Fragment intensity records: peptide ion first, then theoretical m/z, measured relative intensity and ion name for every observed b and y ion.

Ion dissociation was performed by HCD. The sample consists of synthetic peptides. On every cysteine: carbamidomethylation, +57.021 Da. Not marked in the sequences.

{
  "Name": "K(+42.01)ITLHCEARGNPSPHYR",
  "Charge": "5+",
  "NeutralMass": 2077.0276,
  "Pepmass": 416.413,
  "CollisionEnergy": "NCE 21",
  "data": [[284.197, 240, "b2"], [286.651, 410, "y4(2+)"], [318.197, 350, "b5(2+)"], [338.182, 410, "y2"], [385.245, 100, "b3"], [385.532, 490, "y10(3+)"], [398.213, 210, "b6(2+)"], [428.546, 200, "y11(3+)"], [441.559, 769, "b11(3+)"], [475.241, 280, "y3"], [481.890, 879, "y12(3+)"], [502.921, 100, "b13(3+)"], [527.576, 899, "y13(3+)"], [565.271, 160, "y14(3+)"], [572.294, 999, "y4"], [598.953, 100, "y15(3+)"], [661.835, 220, "b11(2+)"], [722.331, 60, "y12(2+)"], [753.878, 70, "b13(2+)"]]
}

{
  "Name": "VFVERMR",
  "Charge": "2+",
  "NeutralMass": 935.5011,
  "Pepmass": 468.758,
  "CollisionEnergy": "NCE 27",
  "data": [[175.119, 999, "y1"], [247.144, 649, "b2"], [345.689, 130, "y5(2+)"], [419.224, 549, "y6(2+)"], [591.303, 150, "y4"], [690.372, 440, "y5"], [762.397, 170, "b6"]]
}

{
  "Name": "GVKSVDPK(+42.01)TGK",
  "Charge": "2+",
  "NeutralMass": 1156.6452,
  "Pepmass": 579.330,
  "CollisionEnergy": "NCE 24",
  "data": [[147.113, 10, "y1"], [157.097, 50, "b2"], [204.134, 50, "y2"], [285.192, 70, "b3"], [305.182, 50, "y3"], [372.224, 110, "b4"], [471.293, 120, "b5"], [501.285, 999, "y9(2+)"], [506.277, 20, "b10(2+)"], [550.819, 40, "y10(2+)"], [572.340, 939, "y5"], [586.320, 639, "b6"], [687.367, 240, "y6"], [786.436, 250, "y7"], [853.478, 30, "b8"], [873.468, 799, "y8"], [954.525, 20, "b9"], [1001.563, 120, "y9"], [1011.547, 50, "b10"]]
}

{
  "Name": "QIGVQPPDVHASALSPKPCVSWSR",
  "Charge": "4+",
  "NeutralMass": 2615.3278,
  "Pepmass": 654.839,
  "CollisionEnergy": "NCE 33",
  "data": [[175.119, 100, "y1"], [242.150, 130, "b2"], [262.151, 30, "y2"], [299.171, 70, "b3"], [398.240, 70, "b4"], [446.211, 320, "y7(2+)"], [448.230, 30, "y3"], [492.254, 20, "y13(3+)"], [510.258, 40, "y8(2+)"], [526.298, 30, "b5"], [535.262, 120, "y4"], [558.785, 130, "y9(2+)"], [561.619, 80, "y15(3+)"], [594.642, 90, "y16(3+)"], [602.301, 100, "y10(2+)"], [634.331, 120, "y5"], [650.836, 90, "b13(2+)"], [658.843, 20, "y11(2+)"], [665.335, 180, "y18(3+)"], [694.361, 70, "y12(2+)"], [697.686, 709, "y19(3+)"], [737.877, 190, "y13(2+)"], [773.396, 250, "y14(2+)"], [794.361, 150, "y6"], [841.925, 120, "y15(2+)"], [891.414, 999, "y7"], [948.973, 50, "y17(2+)"], [997.499, 150, "y18(2+)"], [1019.509, 40, "y8"], [1046.026, 280, "y19(2+)"], [1116.562, 200, "y9"], [1203.594, 70, "y10"], [1545.784, 20, "y14"]]
}

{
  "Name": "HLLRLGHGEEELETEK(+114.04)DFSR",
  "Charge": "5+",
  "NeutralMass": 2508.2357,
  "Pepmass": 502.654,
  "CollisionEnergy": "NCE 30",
  "data": [[175.119, 70, "y1"], [251.150, 110, "b2"], [262.151, 150, "y2"], [276.505, 70, "b7(3+)"], [295.512, 20, "b8(3+)"], [338.526, 190, "b9(3+)"], [345.724, 10, "b6(2+)"], [381.540, 170, "b10(3+)"], [383.696, 100, "y5(2+)"], [409.219, 360, "y3"], [414.254, 90, "b7(2+)"], [424.555, 270, "b11(3+)"], [442.764, 90, "b8(2+)"], [448.217, 20, "y6(2+)"], [462.249, 50, "b12(3+)"], [498.741, 80, "y7(2+)"], [505.263, 40, "b13(3+)"], [507.286, 220, "b9(2+)"], [520.335, 10, "b4"], [524.246, 579, "y4"], [538.946, 20, "b14(3+)"], [571.807, 300, "b10(2+)"], [619.804, 30, "y9(2+)"], [636.328, 999, "b11(2+)"], [690.441, 20, "b6"], [692.870, 250, "b12(2+)"], [757.392, 140, "b13(2+)"], [766.384, 140, "y5"], [807.915, 20, "b14(2+)"], [827.500, 20, "b7"], [895.427, 40, "y6"], [996.474, 40, "y7"], [1125.517, 10, "y8"]]
}

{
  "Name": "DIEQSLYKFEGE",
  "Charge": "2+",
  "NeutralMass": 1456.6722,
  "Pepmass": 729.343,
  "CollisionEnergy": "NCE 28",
  "data": [[148.060, 320, "y1"], [205.082, 849, "y2"], [229.118, 799, "b2"], [334.124, 100, "y3"], [358.161, 490, "b3"], [481.193, 180, "y4"], [486.219, 180, "b4"], [489.251, 40, "b8(2+)"], [550.767, 30, "y9(2+)"], [573.251, 260, "b5"], [609.288, 789, "y5"], [615.288, 40, "y10(2+)"], [686.336, 110, "b6"], [772.351, 999, "y6"], [849.399, 130, "b7"], [885.435, 370, "y7"], [972.467, 799, "y8"], [977.494, 30, "b8"], [1100.526, 210, "y9"], [1124.562, 160, "b9"], [1229.568, 210, "y10"], [1253.605, 260, "b10"], [1310.626, 20, "b11"]]
}

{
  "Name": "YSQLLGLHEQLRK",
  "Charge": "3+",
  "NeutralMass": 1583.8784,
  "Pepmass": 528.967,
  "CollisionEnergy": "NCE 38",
  "data": [[147.113, 140, "y1"], [251.103, 220, "b2"], [303.214, 150, "y2"], [379.161, 60, "b3"], [405.733, 829, "y6(2+)"], [416.298, 70, "y3"], [462.275, 180, "y7(2+)"], [490.785, 709, "y8(2+)"], [492.245, 30, "b4"], [544.357, 440, "y4"], [547.327, 839, "y9(2+)"], [603.870, 420, "y10(2+)"], [667.899, 60, "y11(2+)"], [673.399, 759, "y5"], [711.415, 260, "y12(2+)"], [810.458, 949, "y6"], [923.542, 170, "y7"], [980.564, 999, "y8"], [1093.648, 519, "y9"], [1206.732, 180, "y10"]]
}

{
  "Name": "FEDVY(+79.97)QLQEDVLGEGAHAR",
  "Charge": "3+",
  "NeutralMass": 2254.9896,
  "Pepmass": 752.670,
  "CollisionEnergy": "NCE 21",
  "data": [[175.119, 30, "y1"], [277.118, 440, "b2"], [349.172, 50, "y7(2+)"], [383.215, 30, "y3"], [392.145, 200, "b3"], [405.714, 120, "y8(2+)"], [455.249, 50, "y9(2+)"], [491.214, 60, "b4"], [511.274, 50, "y5"], [640.316, 50, "y6"], [641.313, 140, "y12(2+)"], [697.338, 380, "y7"], [697.855, 130, "y13(2+)"], [761.884, 180, "y14(2+)"], [810.422, 150, "y8"], [883.399, 569, "y15(2+)"], [932.933, 180, "y16(2+)"], [990.447, 999, "y17(2+)"], [1054.968, 100, "y18(2+)"], [1347.514, 60, "b10"]]
}

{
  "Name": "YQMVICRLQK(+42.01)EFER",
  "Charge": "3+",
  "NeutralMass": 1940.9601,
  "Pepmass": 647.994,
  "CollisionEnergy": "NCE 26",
  "data": [[175.119, 10, "y1"], [292.129, 200, "b2"], [423.170, 30, "b3"], [522.238, 10, "b4"], [654.330, 80, "y9(2+)"], [710.872, 240, "y10(2+)"], [760.406, 270, "y11(2+)"], [825.926, 999, "y12(2+)"], [889.956, 80, "y13(2+)"]]
}

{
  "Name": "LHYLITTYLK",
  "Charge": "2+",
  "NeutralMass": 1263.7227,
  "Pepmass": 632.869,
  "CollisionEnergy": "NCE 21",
  "data": [[147.113, 40, "y1"], [251.150, 789, "b2"], [260.197, 30, "y2"], [414.214, 250, "b3"], [423.260, 20, "y3"], [524.308, 30, "y4"], [527.298, 90, "b4"], [576.327, 410, "y9(2+)"], [625.356, 100, "y5"], [640.382, 70, "b5"], [738.440, 130, "y6"], [851.524, 210, "y7"], [1005.540, 40, "b8"], [1014.587, 999, "y8"], [1118.625, 50, "b9"]]
}

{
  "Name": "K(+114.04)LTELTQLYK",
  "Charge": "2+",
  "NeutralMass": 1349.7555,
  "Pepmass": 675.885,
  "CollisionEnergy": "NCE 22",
  "data": [[147.113, 90, "y1"], [310.176, 140, "y2"], [356.229, 470, "b2"], [423.260, 50, "y3"], [457.277, 160, "b3"], [521.301, 30, "b8(2+)"], [551.319, 50, "y4"], [586.320, 70, "b4"], [652.366, 170, "y5"], [699.404, 120, "b5"], [765.451, 120, "y6"], [800.451, 60, "b6"], [894.493, 190, "y7"], [928.510, 80, "b7"], [995.541, 999, "y8"], [1041.594, 140, "b8"], [1108.625, 80, "y9"], [1204.657, 140, "b9"]]
}